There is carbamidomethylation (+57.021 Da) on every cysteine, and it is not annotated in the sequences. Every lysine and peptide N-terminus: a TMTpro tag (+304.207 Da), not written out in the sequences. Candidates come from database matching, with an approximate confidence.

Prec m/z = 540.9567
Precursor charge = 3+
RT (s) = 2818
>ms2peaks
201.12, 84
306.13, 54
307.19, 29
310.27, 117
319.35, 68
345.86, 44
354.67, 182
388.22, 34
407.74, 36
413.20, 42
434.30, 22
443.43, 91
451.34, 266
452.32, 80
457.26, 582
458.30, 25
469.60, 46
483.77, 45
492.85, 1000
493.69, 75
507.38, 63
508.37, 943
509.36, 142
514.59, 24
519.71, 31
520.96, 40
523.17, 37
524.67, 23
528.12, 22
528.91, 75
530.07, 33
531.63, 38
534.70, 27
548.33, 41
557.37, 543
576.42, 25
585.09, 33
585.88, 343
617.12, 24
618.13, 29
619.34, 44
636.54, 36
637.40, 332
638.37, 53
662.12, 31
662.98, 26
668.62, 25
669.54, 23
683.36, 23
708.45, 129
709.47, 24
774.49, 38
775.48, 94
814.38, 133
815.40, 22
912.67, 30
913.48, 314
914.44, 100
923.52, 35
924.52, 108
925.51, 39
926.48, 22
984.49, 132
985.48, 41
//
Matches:
  FSCDVAEGK - confident, 99%
Formula: C58[13C]14H115N13[15N]4O22S; Calculated mass: 1619.8474 Da; Mass error: +0.5 ppm; Intensity explained: 68%; Cleavages seen: 5 of 8; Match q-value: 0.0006; Protein match: Glycogen debranching enzyme (AGL, P35573); Taxon: Homo sapiens; Precursor neutral mass: 1619.848 Da
Annotated peaks: 492.85 b_6++ | 508.37 y_2 | 457.26 b_5++ | 557.37 b_7++ | 637.40 y_3 | 913.48 b_5 | 451.34 y_1 | 354.67 y_4++ | 509.36 y_2 M+1 | 814.38 b_4 | 984.49 b_6 | 708.45 y_4 | 914.44 b_5 M+1 | 638.37 y_3 M+1 | 985.48 b_6 M+1 | 407.74 b_4++ | 709.47 y_4 M+1 | 434.30 y_1-NH3 | 815.40 b_4 M+1

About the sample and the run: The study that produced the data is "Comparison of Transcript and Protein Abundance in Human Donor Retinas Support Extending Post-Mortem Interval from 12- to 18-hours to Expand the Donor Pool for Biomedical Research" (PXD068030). The sample comes from Homo sapiens. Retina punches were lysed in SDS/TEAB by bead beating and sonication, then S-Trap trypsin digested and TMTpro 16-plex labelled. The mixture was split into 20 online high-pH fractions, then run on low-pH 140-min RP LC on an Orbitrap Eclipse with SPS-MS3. Conditions of this sample: material: retina (macular punch inferior to fovea); mixed in multiplex: post-mortem interval 12 h and 18 h, 7 donors; fraction: high pH fraction 27% acetonitrile. Proteolysis was carried out with trypsin. Fragmentation by CID; spectra measured on Orbitrap Eclipse. MS2 resolution: low (0.5 m/z tolerance).